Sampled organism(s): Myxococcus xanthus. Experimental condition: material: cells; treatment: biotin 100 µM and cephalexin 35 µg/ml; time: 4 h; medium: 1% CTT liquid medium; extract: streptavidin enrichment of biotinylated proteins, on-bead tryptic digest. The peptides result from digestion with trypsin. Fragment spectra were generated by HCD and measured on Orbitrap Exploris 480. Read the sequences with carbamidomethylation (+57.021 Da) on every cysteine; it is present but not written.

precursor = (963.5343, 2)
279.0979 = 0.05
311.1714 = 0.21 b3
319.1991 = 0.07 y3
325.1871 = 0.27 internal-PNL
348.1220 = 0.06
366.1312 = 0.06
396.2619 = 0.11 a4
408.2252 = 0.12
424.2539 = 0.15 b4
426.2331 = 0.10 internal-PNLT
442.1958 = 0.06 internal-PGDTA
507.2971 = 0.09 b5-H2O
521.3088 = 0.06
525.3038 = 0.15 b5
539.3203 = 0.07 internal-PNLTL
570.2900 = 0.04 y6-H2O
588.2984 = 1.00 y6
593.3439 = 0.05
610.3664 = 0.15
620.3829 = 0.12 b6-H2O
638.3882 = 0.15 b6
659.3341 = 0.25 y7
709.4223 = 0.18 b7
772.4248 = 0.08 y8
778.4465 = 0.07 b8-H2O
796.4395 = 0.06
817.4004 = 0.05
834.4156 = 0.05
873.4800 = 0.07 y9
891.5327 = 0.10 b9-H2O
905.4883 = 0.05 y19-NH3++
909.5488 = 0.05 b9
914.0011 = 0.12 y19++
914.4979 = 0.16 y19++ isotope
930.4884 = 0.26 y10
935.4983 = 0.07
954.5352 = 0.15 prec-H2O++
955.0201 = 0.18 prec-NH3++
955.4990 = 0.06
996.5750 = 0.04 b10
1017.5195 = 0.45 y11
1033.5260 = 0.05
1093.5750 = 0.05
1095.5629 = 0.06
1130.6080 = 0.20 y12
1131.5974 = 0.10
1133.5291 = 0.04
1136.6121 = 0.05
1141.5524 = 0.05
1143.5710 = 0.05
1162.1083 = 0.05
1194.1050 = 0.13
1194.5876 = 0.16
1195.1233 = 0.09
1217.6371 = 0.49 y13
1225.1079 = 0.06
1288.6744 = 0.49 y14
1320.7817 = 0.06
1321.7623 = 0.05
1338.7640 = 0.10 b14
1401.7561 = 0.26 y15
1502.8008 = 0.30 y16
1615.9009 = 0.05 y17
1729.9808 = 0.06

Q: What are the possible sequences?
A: VPNLTLASLSGTLAPGDTAK
Conf.: 0.99

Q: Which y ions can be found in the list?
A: y3, y6, y7, y8, y9, y10, y11, y12, y13, y14, y15, y16, y17 and y19.

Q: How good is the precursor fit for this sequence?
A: The error is +3.7 ppm relative to the theoretical m/z of 963.5308.